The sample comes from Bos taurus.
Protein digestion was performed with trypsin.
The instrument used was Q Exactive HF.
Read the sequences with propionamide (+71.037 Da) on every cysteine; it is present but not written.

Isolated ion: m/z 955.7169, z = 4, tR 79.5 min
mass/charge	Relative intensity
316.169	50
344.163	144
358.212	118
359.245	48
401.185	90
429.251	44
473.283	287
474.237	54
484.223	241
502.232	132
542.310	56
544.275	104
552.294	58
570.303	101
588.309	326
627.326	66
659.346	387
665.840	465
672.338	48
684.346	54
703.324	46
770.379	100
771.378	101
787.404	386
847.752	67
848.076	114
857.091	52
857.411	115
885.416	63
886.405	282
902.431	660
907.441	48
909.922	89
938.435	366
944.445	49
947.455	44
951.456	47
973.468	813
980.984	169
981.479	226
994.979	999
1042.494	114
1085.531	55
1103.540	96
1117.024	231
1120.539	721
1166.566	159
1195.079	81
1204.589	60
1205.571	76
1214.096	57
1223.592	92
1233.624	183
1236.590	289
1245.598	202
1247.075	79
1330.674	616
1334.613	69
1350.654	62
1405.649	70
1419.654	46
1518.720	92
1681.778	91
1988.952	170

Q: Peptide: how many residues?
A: Residues: 36.

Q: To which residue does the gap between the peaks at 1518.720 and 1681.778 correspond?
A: For a gap of 163.058, the match is tyrosine (Y), with residue mass 163.063.

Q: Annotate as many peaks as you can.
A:
994.979	b19^2
973.468	y9
1120.539	y10
902.431	y8
1330.674	y12
665.840	y12^2
659.346	y6
787.404	y7
938.435	b18^2
588.309	y5
1236.590	b24-H2O^2
473.283	y4
886.405	b9
1117.024	b21^2
1245.598	b24^2
1233.624	y11
1988.952	b19
1166.566	b22^2
344.163	int. PM(+15.99)V
502.232	int. PM(+15.99)VGT
358.212	int. PLF
1042.494	b11
544.275	int. PLFAD
570.303	b5
771.378	b8
770.379	y7-NH3
1518.720	b15
1681.778	b16
401.185	int. PM(+15.99)VG
909.922	b17^2
1195.079	b23^2
1405.649	b14
1334.613	b13
627.326	b6
1350.654	b26^2
552.294	b5-H2O
542.310	a5
684.346	b7
672.338	int. PLFADQ
907.441	y17-H2O^2
951.456	precursor-NH3^4
703.324	b14^2
429.251	int. PLFA

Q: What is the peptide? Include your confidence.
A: AFITHGGSN(+0.98)GVYEAIYHGIPM(+15.99)VGTPLFADQADNIAR 95%